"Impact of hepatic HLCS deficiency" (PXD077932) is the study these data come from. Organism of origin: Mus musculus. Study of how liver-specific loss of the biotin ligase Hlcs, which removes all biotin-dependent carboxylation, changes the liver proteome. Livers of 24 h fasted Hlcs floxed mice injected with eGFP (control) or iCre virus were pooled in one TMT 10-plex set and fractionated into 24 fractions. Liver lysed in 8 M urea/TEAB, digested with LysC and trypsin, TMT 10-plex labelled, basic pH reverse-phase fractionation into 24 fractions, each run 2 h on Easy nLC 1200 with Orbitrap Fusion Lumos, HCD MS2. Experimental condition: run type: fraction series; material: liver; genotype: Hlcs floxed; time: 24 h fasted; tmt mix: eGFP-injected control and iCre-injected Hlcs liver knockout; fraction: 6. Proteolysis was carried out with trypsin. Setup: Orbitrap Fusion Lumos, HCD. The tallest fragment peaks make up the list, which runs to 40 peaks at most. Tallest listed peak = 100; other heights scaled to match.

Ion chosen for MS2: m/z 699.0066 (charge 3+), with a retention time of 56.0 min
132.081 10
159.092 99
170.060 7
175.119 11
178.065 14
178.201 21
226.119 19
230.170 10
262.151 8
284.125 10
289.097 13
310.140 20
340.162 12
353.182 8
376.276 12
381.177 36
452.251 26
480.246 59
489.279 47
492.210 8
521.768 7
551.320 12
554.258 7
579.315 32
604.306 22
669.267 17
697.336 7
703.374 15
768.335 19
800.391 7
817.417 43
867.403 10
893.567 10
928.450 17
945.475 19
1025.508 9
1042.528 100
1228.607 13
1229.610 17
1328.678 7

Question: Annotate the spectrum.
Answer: 175.12 = y1, 262.15 = y2, 489.28 = y4, 604.31 = y5, 703.37 = y6, 817.42 = y7, 945.48 = y8, 1042.53 = y9, 521.77 = y9(2+), 1228.61 = y10, 289.10 = b2, 669.27 = b6, 768.34 = b7, 867.40 = b8, 800.39 = y7-NH3, 928.45 = y8-NH3, 1025.51 = y9-NH3, 226.12 = int QP, 284.13 = int PDA, 310.14 = int PPD, 340.16 = int PQN, 381.18 = int PPDA, 480.25 = int PPDAV, 554.26 = int PQNVD, 579.32 = int PPDAVV, 159.09 = imm. W, 1229.61 = y10 iso1

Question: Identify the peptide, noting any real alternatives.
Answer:
1. C(cam)QPPDAVVWPQNVDQVSR [very strong]

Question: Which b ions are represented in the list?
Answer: b2, b6, b7 and b8.

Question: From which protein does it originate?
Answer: Probable D-lactate dehydrogenase, mitochondrial (Ldhd, Q7TNG8), residues 63 to 80.

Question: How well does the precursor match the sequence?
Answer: We calculate m/z 699.0057, so the error is +1.3 ppm.

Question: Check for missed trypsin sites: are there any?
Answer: None were missed.